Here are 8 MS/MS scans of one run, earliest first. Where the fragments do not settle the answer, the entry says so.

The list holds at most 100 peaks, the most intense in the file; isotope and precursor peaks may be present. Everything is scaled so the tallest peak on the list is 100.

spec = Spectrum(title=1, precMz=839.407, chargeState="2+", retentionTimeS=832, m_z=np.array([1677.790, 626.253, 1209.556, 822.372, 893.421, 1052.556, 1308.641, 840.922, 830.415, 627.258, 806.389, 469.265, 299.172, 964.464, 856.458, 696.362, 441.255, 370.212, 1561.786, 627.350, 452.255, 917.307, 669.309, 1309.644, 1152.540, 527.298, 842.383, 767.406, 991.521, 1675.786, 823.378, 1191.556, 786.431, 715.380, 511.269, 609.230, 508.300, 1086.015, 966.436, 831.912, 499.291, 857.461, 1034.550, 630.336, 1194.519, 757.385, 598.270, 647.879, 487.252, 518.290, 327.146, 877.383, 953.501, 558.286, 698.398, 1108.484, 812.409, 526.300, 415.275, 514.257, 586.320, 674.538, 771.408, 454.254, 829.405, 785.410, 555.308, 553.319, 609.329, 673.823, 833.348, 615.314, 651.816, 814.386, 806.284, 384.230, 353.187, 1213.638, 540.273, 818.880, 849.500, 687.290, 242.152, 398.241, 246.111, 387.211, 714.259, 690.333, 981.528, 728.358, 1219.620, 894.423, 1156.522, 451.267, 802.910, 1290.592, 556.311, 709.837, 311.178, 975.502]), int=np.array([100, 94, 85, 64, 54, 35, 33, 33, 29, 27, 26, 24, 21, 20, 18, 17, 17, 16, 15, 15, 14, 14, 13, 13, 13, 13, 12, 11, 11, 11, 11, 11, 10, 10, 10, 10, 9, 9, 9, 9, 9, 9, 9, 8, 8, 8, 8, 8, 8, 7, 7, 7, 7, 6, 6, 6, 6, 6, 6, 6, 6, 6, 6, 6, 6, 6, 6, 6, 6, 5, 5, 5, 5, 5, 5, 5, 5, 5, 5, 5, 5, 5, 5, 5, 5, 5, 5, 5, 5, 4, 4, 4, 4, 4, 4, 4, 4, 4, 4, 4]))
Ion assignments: y2 327.146; y5 626.253; y7 822.372; y8 893.421; y9 964.464; y11 1152.540; y12 1209.556; y13 1308.641; y14²⁺ 690.333; b3 299.172; b4 370.212; b6 526.300; b7 627.350; b9 785.410; b10 856.458; b11 953.501; b12 1052.556; y5-NH3 609.230; y12-H2O 1191.556; y13-H2O 1290.592; b4-NH3 353.187; b5-H2O 451.267; b5-NH3 452.255; b6-H2O 508.300; b7-H2O 609.329; b8-H2O 696.362; b9-H2O 767.406; b12-H2O 1034.550; b14-NH3 1219.620; precursor-H2O²⁺ 830.415; internal AAV 242.152; internal GTS 246.111; y5 M+1 627.258; y7 M+1 823.378; b10 M+1 857.461; y8 M+1 894.423; y13 M+1 1309.644
Candidate sequences:
1. VQAAVGTSAAPVPSDNH[Carbamidomethyl]	35%

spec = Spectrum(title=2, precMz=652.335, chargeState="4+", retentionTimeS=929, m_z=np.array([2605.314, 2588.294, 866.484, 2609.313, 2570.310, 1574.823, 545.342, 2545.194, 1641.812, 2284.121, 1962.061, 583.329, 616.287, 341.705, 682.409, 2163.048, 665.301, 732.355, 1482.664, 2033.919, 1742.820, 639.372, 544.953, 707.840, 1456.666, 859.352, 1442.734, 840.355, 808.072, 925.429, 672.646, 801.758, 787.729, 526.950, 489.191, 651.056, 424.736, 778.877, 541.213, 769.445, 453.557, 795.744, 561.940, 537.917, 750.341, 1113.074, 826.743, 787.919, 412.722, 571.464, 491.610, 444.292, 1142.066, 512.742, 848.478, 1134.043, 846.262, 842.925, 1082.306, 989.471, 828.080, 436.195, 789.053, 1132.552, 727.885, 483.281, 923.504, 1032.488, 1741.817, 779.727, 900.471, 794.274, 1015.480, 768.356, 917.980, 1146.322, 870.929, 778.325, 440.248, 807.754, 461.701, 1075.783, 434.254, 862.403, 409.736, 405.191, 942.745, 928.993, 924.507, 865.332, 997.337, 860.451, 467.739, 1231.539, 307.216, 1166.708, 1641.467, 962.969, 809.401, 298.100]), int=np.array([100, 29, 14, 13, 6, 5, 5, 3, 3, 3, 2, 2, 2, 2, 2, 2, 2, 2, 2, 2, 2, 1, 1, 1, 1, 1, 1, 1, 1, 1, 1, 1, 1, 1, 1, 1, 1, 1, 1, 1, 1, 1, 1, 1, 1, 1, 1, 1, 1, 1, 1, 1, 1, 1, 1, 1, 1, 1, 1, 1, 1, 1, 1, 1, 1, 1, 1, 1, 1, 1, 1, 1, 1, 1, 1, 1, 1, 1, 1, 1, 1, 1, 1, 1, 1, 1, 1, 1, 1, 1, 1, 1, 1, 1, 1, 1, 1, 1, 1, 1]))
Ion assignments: y4 444.292; y5 545.342; y6 682.409; y6²⁺ 341.705; y7 769.445; y8 866.484; y9²⁺ 483.281; y12²⁺ 639.372; y14 1574.823; y14²⁺ 787.919; y21³⁺ 826.743; b4 440.248; b6 732.355; b8 1032.488; b10²⁺ 665.301; b14²⁺ 870.929; b16²⁺ 962.969; b18 2163.048; b20³⁺ 787.729; y8-H2O 848.478; y8-H2O²⁺ 424.736; y16-H2O²⁺ 928.993; y19-H2O²⁺ 1132.552; b3-H2O 307.216; b8-NH3 1015.480; b14-NH3²⁺ 862.403
Candidate sequences:
1. KPVDEYK[Carbamidomethyl]DC[Carbamidomethyl]HLAQVPSHTVVAR	15%
2. KPVDEYKDC[Carbamidomethyl]H[Carbamidomethyl]LAQVPSHTVVAR	10%
3. KPVDEYKD[Carbamidomethyl]C[Carbamidomethyl]HLAQVPSHTVVAR	10%

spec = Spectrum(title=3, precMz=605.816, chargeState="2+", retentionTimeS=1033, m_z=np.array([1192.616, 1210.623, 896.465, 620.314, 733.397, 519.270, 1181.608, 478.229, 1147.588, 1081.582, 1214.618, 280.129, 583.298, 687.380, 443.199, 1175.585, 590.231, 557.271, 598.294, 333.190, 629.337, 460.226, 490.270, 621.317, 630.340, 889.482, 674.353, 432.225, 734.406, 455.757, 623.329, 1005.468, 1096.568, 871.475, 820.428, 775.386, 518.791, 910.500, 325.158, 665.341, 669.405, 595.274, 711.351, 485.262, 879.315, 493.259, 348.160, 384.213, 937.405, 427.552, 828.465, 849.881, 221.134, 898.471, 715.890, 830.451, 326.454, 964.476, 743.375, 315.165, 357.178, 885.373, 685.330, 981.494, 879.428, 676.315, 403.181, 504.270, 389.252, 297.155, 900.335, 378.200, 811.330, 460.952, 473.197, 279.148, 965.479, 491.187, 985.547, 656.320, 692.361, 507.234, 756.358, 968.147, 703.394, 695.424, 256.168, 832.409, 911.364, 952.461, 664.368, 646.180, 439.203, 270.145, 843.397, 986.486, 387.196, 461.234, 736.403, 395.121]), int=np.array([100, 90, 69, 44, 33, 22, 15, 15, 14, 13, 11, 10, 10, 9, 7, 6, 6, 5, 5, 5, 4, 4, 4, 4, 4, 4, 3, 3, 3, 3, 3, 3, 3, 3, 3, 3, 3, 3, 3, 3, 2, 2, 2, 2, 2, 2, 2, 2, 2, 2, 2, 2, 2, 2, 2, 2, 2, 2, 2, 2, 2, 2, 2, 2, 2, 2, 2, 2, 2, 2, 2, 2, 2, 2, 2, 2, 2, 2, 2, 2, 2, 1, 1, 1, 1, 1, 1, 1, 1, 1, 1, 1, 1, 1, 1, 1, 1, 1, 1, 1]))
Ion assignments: y3 333.190; y4 519.270; y5 620.314; y6 733.397; y7 896.465; y8 1081.582; b2 315.165; b3 478.229; b5 692.361; y7-NH3 879.428; b2-H2O 297.155; b3-H2O 460.226; b5-H2O 674.353; a5 664.368; precursor 1210.623; internal YLT 378.200; b3-H2O M+1 461.234; y5 M+1 621.317; y6 M+1 734.406
Candidate sequences:
1. EK[Carbamidomethyl]YLTWASR	70%

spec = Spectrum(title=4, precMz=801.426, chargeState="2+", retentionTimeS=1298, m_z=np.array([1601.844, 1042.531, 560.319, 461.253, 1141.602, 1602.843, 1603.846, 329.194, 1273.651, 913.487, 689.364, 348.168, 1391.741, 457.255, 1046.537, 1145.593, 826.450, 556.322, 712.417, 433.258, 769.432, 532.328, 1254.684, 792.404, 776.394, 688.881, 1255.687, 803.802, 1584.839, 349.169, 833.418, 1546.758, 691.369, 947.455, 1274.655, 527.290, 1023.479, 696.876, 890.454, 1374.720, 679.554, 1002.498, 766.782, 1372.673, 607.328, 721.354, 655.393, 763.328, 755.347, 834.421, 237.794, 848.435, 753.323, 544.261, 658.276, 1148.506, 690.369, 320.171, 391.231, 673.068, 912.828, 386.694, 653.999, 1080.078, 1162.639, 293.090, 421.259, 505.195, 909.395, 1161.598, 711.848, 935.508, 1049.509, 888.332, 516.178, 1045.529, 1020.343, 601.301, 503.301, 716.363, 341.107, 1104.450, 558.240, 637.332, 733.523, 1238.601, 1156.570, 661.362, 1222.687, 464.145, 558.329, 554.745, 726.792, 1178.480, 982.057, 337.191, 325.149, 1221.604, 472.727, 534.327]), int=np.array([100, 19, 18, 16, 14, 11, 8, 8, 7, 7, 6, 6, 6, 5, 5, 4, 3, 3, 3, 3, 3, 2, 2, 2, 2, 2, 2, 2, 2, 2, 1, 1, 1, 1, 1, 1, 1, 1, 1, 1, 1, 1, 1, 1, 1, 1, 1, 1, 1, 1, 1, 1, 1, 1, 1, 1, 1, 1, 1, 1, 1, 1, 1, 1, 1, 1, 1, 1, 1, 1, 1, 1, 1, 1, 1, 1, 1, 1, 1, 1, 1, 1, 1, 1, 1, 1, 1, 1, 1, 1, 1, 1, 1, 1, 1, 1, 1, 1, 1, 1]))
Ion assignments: y6 833.418; b4 527.290; b6 769.432; y5-H2O 655.393; precursor-H2O²⁺ 792.404; precursor 1601.844; y6 M+1 834.421; precursor M+1 1602.843; precursor M+2 1603.846
Candidate sequences:
1. RLEQELC[Carbamidomethyl]QLEKR	25%

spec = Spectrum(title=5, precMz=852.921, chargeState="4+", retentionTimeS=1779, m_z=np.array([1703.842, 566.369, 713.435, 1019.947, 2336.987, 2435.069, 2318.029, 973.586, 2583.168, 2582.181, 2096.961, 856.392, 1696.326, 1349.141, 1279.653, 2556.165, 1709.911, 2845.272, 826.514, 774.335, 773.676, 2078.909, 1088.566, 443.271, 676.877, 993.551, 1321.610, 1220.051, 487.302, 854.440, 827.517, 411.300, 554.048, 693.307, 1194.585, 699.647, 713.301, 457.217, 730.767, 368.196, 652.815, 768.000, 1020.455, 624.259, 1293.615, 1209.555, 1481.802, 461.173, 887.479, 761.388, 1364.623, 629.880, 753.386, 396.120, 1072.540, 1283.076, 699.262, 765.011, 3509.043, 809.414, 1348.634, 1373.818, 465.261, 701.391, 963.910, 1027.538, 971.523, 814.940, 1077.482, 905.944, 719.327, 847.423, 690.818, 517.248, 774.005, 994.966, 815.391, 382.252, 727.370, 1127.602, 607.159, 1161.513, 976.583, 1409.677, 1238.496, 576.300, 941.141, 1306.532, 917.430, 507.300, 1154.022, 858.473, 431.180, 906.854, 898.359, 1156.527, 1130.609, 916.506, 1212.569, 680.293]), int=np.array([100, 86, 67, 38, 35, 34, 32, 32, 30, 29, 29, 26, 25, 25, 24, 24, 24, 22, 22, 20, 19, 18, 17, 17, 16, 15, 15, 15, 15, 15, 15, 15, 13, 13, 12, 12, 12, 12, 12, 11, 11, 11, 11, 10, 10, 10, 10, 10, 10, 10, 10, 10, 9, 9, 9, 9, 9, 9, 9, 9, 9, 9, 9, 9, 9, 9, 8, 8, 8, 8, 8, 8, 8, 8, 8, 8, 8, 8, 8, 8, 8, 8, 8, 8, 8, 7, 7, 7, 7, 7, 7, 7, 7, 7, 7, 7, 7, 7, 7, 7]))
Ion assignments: y5 566.369; y6 713.435; y7 826.514; y8 973.586; y8²⁺ 487.302; b7 761.388; b18²⁺ 1019.947; b22 2336.987; b25²⁺ 1348.634; y13-H2O²⁺ 676.877; b19-NH3 2078.909; b23-H2O²⁺ 1209.555; b24-H2O²⁺ 1283.076; internal VFLF 507.300; internal PPC[Carbamidomethyl]PSC[Carbamidomethyl] 699.262; y7 M+1 827.517; b18²⁺ M+1 1020.455; b25²⁺ M+1 1349.141
Candidate sequences:
1. VESKYGPPC[Carbamidomethyl]PSC[Carbamidomethyl]PAPEFLGGPSVFLFPPKPK + a sodium ion in place of a proton (+21.982 Da) (site open)	40%

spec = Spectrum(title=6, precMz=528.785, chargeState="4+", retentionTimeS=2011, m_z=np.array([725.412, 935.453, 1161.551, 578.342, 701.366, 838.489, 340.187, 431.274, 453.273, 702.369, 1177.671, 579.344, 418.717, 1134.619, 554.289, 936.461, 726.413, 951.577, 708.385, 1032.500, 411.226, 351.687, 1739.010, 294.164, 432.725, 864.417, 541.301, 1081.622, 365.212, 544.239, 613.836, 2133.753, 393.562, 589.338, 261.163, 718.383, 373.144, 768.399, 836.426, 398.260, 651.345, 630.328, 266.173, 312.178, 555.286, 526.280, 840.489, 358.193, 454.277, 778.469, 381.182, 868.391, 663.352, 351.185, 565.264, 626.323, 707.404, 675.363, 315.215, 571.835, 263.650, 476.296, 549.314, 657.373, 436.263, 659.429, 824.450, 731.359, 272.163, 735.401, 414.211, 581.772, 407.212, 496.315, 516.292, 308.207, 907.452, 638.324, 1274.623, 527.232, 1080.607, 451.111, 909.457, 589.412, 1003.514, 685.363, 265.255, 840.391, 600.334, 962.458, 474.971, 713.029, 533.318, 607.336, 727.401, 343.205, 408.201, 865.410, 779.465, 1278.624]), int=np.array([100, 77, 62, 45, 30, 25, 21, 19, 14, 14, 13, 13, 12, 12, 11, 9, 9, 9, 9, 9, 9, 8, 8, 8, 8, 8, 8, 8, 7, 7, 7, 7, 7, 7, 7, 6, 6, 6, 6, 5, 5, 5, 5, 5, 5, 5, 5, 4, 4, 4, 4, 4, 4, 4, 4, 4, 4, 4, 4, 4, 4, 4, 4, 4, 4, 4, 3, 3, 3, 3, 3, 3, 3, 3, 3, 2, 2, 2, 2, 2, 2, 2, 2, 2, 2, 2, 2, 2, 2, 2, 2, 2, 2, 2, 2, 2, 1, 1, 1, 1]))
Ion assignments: y3 431.274; y4 578.342; y5 725.412; y6 838.489; y7 951.577; y7²⁺ 476.296; y8 1080.607; y9 1177.671; y9²⁺ 589.338; b2 294.164; b4 554.289; b5 701.366; b5²⁺ 351.185; b6 864.417; b7 935.453; b8 1032.500; b9 1161.551; b10 1274.623; y2-NH3 343.205; y5-NH3 708.385; b11-H2O²⁺ 685.363; a2 266.173; a6 836.426; a7 907.452; internal PEL 340.187; internal APEL 411.226; internal PELL 453.273; internal PELL M+1 454.277; y4 M+1 579.344; b5 M+1 702.369; y5 M+1 726.413; b7 M+1 936.461
Candidate sequences:
1. RHPYFYAPELLFFAK[Carbamidomethyl]R	70%

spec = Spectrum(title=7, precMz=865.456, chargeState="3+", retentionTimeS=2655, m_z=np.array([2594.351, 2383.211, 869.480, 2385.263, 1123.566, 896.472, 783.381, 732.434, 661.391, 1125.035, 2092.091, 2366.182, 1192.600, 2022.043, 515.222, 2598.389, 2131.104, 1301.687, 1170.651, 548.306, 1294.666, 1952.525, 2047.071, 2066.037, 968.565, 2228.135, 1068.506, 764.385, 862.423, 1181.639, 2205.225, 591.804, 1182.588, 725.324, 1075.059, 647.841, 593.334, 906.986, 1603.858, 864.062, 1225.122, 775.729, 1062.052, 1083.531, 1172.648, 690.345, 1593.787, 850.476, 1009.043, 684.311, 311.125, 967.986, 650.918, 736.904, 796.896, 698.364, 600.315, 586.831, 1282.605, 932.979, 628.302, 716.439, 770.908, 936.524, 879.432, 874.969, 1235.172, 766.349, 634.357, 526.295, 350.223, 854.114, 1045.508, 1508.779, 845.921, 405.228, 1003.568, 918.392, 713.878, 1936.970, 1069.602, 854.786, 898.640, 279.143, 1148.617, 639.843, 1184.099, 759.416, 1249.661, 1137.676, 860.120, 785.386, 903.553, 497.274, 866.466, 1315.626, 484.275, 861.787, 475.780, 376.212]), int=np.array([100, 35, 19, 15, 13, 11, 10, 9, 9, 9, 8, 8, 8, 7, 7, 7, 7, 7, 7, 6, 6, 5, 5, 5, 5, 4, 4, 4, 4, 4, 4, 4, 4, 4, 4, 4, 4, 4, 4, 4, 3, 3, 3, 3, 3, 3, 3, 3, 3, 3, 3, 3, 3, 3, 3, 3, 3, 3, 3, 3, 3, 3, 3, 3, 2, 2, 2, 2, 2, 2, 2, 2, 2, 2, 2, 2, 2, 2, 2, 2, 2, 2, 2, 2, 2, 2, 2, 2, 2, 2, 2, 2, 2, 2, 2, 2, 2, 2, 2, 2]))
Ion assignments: none made
Candidate sequences: no peptide assigned

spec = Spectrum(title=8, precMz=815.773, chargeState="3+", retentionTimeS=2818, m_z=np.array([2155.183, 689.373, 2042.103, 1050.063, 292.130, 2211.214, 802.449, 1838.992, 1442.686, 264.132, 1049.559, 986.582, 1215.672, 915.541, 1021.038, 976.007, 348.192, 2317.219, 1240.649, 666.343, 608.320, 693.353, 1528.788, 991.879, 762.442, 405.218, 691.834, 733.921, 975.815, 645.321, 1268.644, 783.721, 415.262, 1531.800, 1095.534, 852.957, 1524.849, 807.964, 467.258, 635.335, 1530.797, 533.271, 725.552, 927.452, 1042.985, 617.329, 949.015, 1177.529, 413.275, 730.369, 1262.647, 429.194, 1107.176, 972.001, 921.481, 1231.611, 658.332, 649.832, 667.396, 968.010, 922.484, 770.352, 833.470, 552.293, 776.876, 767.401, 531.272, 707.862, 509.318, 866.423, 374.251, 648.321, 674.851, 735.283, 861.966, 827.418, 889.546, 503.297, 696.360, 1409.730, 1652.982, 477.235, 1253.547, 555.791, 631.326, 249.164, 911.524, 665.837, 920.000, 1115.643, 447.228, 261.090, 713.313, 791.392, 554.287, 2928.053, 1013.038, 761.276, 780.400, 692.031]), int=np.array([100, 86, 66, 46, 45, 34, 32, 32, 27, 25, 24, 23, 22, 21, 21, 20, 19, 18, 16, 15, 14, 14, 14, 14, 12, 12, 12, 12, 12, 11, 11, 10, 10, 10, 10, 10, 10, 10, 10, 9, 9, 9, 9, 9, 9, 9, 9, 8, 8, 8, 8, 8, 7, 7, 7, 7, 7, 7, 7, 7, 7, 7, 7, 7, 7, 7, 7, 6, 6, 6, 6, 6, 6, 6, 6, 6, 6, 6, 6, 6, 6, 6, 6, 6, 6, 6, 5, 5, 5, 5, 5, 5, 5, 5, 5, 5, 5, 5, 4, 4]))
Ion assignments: y4 503.297; y5 689.373; y6 802.449; y7 915.541; y8 986.582; y10 1215.672; y14²⁺ 833.470; y17²⁺ 1021.038; y19 2317.219; b2 292.130; b3 405.218; b4 552.293; b6 780.400; b11²⁺ 666.343; b12²⁺ 730.369; b16²⁺ 972.001; b12-NH3 1442.686; a2 264.132
Candidate sequences:
1. [Carbamidomethyl]-AYIFIDEAHITQALIWLSQR	70%

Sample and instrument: Material from Homo sapiens was analysed. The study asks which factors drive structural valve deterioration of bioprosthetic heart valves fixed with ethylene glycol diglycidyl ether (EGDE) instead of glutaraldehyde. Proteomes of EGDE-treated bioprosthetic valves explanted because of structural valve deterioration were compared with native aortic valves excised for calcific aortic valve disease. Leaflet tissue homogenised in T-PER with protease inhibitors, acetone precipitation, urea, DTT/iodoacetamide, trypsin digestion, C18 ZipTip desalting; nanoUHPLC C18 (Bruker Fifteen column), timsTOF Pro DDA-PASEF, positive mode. The proteins were cleaved with trypsin.